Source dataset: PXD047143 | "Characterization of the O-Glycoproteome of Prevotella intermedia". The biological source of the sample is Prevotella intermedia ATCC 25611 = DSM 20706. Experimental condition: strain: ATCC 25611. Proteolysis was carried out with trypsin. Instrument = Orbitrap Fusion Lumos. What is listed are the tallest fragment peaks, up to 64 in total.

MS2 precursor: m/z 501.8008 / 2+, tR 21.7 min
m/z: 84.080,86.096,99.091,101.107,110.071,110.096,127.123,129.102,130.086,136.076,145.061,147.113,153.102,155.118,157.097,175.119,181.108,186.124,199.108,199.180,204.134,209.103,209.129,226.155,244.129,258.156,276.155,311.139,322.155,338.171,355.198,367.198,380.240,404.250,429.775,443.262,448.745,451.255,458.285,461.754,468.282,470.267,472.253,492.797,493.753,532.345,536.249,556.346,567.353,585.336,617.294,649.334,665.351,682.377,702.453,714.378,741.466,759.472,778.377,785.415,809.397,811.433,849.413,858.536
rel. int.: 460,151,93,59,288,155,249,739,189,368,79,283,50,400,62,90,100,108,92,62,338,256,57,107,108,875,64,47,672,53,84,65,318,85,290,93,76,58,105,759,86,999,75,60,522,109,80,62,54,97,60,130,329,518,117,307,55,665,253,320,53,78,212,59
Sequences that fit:
1. SGVGGIKSIGK (99%)
Modifications: none | Formula: C43H79N13O14 | Precursor mass error: +0.1 ppm | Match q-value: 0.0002
Fragment assignments: y1-H2O (129.10), y8 (759.47), imm. K-NH3 (84.08), y2 (204.13), y8^2 (380.24), y9^2 (429.78), y1 (147.11), y1-NH3 (130.09), imm. L/I (86.10), y7 (702.45), y5 (532.35), y2-H2O (186.12), b3 (244.13), y10^2 (458.29), y4 (404.25), b2 (145.06), p-H2O^2 (492.80), imm. K (101.11), y9 (858.54), y8-H2O (741.47)